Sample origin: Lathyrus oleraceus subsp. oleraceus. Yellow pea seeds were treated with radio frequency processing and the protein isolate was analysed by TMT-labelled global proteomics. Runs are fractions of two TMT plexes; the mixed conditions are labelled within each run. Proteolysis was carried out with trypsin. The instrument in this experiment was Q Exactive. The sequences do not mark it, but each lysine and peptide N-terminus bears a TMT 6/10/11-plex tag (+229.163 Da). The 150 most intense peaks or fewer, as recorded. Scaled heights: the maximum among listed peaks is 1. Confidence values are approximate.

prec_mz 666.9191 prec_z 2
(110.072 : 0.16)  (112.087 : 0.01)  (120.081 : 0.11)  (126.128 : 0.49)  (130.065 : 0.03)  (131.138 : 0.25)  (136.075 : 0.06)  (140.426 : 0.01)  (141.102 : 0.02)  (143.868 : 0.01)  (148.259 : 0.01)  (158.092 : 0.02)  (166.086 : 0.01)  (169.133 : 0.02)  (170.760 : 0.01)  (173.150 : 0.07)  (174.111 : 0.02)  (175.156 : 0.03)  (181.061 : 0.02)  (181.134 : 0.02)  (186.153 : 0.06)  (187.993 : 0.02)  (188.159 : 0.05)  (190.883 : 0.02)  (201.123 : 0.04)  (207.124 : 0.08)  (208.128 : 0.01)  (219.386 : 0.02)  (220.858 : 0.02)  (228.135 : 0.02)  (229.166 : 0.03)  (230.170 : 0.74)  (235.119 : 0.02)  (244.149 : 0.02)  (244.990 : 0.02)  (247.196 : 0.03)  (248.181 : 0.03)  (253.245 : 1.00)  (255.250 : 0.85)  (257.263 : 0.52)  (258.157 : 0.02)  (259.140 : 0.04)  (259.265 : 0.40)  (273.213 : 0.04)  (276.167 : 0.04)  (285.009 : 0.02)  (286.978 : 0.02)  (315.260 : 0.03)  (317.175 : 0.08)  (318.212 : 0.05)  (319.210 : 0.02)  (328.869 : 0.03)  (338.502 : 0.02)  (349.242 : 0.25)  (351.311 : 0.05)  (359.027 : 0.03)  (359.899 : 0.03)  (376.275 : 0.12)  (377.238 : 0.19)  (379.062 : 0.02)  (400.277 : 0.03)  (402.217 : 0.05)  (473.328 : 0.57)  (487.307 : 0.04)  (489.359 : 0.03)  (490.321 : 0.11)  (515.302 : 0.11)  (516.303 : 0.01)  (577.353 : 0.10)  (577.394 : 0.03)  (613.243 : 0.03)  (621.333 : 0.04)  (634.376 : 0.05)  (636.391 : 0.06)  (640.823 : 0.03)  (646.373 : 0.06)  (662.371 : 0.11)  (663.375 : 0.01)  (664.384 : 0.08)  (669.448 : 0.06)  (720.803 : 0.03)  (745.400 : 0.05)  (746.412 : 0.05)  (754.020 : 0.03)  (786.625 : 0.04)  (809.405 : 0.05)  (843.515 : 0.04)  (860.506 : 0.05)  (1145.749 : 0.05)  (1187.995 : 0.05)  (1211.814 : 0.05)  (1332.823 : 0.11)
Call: FLSSPVPK
Est. probability: 99%
Calculated monoisotopic mass: 1331.8219 Da; Precursor mass error: +1.3 ppm; Explained intensity: 39%; Cleavages seen: 6 of 7; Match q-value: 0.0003; Source protein: Protein phosphatase methylesterase 1 (KIW84_025482, A0A9D4YKK5); Location: 264-271; Taxon: Pisum sativum; Observed mass: 1331.824 Da
Marked peaks: y1 (376.28), y2 (473.33), y4 (669.45), y6 (843.52), b1 (377.24), b2 (490.32), b3 (577.35), b4 (664.38), b6 (860.51), b4-H2O (646.37), a1 (349.24), a4 (636.39), p (1332.82), imm. F (120.08), intact tag (230.17), reporter (126.13), reporter (131.14)